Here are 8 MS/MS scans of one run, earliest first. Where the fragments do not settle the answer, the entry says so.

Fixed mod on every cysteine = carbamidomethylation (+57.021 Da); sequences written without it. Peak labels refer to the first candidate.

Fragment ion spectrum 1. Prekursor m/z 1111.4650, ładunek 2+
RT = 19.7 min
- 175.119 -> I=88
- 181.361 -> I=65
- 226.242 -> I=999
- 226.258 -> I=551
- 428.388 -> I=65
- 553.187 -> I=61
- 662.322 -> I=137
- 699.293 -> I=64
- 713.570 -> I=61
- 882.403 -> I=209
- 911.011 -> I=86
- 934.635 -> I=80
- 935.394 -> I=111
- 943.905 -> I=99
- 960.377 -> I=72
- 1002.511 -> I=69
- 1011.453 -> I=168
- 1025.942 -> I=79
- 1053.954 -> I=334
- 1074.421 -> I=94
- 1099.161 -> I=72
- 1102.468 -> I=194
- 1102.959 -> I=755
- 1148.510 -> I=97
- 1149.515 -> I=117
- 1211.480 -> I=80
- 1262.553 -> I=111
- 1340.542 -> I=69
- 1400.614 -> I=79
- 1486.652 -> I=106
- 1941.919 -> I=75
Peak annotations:
ion	m/z
y1	175.119
y8	882.403
y9	1011.453
b9	1211.480
b10	1340.542
y16-NH3(2+)	960.377
b7-H2O	935.394
precursor-H2O(2+)	1102.468
precursor-NH3(2+)	1102.959
Likeliest peptide: REKNPM[Oxidation]T[Phospho]EEES[Phospho]DGLIAAR
Probability: 0.45

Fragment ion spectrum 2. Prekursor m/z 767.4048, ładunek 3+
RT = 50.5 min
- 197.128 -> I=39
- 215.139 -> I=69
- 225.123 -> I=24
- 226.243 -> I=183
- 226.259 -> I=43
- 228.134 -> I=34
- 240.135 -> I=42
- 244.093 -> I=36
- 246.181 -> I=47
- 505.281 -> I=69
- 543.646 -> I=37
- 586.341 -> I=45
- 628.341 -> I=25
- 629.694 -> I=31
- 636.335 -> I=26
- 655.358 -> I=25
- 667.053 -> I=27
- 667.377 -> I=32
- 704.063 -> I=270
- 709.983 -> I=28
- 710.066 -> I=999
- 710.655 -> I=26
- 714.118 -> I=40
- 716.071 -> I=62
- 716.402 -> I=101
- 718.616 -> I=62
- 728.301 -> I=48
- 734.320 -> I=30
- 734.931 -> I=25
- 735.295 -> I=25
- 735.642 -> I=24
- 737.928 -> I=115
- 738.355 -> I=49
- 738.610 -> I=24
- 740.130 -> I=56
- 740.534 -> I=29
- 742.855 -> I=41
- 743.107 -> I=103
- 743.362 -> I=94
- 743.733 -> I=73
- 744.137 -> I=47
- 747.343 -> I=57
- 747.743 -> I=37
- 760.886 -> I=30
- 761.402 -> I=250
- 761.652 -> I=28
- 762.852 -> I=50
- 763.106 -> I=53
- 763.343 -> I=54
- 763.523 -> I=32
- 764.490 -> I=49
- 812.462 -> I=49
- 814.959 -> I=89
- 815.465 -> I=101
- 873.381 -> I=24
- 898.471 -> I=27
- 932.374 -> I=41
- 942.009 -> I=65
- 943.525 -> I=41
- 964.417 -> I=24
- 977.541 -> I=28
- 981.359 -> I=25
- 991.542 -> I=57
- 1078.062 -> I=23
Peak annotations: no ion series assigned
Likeliest peptide: unknown

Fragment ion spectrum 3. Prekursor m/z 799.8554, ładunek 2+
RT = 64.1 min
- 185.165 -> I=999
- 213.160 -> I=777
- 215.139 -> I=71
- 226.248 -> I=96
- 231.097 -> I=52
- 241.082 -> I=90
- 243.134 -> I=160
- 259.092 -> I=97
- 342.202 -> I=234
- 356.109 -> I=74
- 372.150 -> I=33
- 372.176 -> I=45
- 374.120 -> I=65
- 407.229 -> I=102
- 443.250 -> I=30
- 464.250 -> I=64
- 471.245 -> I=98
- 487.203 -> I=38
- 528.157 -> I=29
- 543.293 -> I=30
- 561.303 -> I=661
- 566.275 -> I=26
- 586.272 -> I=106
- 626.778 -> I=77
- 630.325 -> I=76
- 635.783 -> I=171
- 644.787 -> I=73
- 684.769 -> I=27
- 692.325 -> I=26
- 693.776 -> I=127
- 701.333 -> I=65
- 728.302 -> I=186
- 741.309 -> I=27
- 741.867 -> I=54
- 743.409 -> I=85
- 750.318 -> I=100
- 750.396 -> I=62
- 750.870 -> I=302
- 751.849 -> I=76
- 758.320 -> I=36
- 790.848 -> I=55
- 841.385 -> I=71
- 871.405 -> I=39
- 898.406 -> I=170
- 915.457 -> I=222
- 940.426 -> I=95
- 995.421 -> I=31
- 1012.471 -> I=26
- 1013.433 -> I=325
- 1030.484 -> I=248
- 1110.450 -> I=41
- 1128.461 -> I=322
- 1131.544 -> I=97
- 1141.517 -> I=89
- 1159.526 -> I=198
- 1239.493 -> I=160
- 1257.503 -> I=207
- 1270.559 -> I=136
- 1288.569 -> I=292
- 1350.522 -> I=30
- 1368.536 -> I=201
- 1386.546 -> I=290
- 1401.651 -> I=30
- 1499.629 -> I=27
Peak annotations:
ion	m/z
y10	1257.503
b2	243.134
b3	342.202
b4	471.245
b5	586.272
y10-H2O	1239.493
a2	215.139
a4	443.250
precursor-H3PO4(2+)	750.870
precursor-H2O(2+)	790.848
Likeliest peptide: EIVEDSVTTS[Phospho]PWR
Probability: 0.25
Other contenders: EIVEDSVT[Phospho]TSPWR - 0.05

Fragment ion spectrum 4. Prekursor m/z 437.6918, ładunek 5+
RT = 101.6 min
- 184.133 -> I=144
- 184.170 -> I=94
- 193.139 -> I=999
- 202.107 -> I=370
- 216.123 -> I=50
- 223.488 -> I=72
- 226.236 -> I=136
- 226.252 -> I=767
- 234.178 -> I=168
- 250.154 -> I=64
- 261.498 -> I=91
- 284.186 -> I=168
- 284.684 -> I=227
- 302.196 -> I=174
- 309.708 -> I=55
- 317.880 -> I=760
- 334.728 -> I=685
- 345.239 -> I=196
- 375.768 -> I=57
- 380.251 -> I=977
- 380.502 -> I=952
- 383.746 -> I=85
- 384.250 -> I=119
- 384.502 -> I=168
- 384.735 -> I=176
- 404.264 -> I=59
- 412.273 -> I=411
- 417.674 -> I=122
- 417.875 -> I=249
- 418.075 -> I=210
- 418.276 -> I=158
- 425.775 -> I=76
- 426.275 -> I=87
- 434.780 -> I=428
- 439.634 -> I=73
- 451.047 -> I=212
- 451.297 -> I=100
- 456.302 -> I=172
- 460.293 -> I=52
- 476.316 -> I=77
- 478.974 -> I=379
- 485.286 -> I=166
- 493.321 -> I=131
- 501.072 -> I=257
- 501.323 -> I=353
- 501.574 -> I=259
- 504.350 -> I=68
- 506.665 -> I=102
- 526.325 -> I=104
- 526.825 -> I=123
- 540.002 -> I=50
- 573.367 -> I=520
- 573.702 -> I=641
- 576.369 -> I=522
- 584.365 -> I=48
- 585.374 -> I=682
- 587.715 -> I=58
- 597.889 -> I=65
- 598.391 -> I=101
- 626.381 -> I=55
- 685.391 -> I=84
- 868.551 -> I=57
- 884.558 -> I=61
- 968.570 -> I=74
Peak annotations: no ion series assigned
Likeliest peptide: none found

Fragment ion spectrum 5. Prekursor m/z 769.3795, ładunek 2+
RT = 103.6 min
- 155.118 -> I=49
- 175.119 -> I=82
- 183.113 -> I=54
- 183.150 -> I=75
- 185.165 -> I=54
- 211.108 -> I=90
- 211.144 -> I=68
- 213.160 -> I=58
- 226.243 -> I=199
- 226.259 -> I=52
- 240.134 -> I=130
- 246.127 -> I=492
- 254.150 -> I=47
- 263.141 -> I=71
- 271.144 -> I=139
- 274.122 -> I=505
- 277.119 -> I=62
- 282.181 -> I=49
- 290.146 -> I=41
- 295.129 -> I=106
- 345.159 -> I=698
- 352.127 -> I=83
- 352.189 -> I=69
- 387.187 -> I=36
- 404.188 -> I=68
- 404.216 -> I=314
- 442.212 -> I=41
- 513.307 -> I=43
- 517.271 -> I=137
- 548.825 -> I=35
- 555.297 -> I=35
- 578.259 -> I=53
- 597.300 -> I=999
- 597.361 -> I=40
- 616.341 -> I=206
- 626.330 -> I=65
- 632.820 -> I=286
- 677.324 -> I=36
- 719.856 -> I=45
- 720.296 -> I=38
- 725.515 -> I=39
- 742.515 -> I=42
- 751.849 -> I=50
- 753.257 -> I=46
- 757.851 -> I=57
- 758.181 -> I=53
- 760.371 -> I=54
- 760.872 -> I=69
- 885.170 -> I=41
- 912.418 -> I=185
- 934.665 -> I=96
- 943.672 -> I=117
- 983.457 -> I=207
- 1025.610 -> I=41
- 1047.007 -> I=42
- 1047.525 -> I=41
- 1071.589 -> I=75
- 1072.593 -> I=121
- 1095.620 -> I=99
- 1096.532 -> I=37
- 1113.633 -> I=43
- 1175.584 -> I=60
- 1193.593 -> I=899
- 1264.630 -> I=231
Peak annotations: no ion series assigned
Likeliest peptide: unknown

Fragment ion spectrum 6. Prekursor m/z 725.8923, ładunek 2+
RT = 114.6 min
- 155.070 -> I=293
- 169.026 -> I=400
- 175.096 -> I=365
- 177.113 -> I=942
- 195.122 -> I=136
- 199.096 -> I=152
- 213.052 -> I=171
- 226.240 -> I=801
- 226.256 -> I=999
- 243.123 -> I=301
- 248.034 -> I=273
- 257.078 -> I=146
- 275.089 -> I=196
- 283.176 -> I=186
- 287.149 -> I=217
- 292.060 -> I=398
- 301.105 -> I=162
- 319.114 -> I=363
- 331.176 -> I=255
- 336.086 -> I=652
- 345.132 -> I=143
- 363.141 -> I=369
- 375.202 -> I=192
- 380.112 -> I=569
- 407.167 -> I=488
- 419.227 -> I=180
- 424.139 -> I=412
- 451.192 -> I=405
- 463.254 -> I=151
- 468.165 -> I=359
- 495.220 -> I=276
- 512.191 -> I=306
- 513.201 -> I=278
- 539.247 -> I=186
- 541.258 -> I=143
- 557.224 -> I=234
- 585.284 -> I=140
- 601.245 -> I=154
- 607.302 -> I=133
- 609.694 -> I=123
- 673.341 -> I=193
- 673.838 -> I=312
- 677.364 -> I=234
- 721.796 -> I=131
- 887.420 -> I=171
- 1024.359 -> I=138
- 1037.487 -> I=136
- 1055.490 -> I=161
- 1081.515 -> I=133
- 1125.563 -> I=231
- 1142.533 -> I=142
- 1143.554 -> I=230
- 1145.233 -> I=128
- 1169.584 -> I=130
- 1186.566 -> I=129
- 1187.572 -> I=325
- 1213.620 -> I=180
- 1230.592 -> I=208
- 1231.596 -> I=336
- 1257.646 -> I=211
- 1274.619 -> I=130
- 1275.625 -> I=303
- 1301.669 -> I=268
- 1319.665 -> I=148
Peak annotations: no ion series assigned
Likeliest peptide: no confident match

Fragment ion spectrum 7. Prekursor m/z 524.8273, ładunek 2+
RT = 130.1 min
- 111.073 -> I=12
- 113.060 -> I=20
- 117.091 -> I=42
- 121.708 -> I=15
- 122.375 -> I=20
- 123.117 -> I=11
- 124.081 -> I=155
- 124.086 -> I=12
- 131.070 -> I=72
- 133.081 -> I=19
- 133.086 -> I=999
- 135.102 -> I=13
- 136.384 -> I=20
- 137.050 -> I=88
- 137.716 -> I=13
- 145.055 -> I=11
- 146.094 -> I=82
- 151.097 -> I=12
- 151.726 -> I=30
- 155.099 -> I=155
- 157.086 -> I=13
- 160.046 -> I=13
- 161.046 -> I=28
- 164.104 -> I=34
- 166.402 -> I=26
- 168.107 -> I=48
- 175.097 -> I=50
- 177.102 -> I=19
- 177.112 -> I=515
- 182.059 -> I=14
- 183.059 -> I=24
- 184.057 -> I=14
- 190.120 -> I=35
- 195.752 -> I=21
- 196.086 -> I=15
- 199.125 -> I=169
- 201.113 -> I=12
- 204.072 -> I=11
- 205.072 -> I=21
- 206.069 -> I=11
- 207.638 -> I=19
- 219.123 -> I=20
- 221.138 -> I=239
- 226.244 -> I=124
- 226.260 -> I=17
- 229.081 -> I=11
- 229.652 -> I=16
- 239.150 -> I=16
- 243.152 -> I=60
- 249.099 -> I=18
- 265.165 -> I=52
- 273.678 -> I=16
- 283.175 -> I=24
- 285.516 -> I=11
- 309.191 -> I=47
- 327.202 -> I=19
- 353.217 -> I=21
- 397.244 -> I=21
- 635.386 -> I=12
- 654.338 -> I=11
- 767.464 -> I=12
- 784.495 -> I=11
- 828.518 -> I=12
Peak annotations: no ion series assigned
Likeliest peptide: no reliable match

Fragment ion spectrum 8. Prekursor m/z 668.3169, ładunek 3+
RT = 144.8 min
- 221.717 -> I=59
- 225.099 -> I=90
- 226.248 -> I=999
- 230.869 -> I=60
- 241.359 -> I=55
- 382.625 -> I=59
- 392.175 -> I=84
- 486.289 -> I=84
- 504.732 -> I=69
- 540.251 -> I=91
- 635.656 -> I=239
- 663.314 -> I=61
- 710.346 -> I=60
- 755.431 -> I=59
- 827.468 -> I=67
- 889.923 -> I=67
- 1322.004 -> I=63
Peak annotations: no ion series assigned
Likeliest peptide: unassigned

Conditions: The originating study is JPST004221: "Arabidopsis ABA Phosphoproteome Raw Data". Source organism: Arabidopsis thaliana. Conditions of this sample: strain: Col-0; genotype: wild type; material: root; treatment: abscisic acid (ABA); dose: 50 µM; time: 0 min; extract: phosphopeptide enrichment (HAMMOC). Proteolysis was carried out with trypsin. Instrument and fragmentation method: Q Exactive, HCD.